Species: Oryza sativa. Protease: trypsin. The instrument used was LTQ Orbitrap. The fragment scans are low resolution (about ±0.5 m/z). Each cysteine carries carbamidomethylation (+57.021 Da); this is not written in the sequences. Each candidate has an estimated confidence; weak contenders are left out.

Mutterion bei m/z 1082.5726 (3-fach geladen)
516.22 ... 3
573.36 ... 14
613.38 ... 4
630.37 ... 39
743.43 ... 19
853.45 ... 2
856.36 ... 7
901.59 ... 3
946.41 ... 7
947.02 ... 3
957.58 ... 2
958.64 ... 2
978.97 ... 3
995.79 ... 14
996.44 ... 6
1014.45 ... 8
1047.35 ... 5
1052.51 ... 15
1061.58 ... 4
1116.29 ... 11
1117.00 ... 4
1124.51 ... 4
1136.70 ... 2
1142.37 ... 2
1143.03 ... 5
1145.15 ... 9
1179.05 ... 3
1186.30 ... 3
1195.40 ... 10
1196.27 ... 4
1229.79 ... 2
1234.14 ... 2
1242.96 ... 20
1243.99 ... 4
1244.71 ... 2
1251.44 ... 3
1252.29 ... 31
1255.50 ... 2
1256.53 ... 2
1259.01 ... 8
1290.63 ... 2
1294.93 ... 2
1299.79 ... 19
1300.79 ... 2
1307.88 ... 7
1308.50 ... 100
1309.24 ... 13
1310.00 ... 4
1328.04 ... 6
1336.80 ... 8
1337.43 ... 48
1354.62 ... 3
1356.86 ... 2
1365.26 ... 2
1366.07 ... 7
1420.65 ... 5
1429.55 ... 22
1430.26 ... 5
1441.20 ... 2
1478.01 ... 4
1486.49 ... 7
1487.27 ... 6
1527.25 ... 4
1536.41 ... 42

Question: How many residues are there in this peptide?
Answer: Residue count: 30.

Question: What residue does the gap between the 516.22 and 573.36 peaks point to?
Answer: The spacing comes out at 57.14. That corresponds to glycine (G), residue mass 57.02.

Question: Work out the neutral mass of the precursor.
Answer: Evaluating 3 × (m/z − 1.00728) gives 3244.696 Da.

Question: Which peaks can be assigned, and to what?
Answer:
  1308.50 b(11) or b(24)^2+
  1337.43 b(25)^2+
  1536.41 b(29)^2+
  630.37 y(6)
  1252.29 b(23)^2+
  1429.55 b(27)^2+
  1242.96 b(23)-18^2+
  1299.79 b(24)-18^2+
  743.43 y(7)
  1052.51 b(19)^2+ or y(21)-18^2+
  995.79 b(18)^2+
  573.36 y(5)
  1116.29 b(20)^2+
  1195.40 b(22)^2+
  1145.15 b(21)^2+
  1014.45 y(10)
  1336.80 y(13)-18
  946.41 b(17)^2+
  856.36 y(8)
  1061.58 y(21)^2+
  1354.62 y(13)
  516.22 y(4)
  957.58 y(9)
  1290.63 b(11)-18

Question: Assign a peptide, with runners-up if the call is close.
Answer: CGFVQYVNRPSAEQALAVLQGTLIGGQNVR, firm, 99%

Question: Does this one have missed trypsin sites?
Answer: None present.

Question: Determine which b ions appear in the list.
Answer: b17, b18, b20, b21, b22, b23, b25, b27 and b29.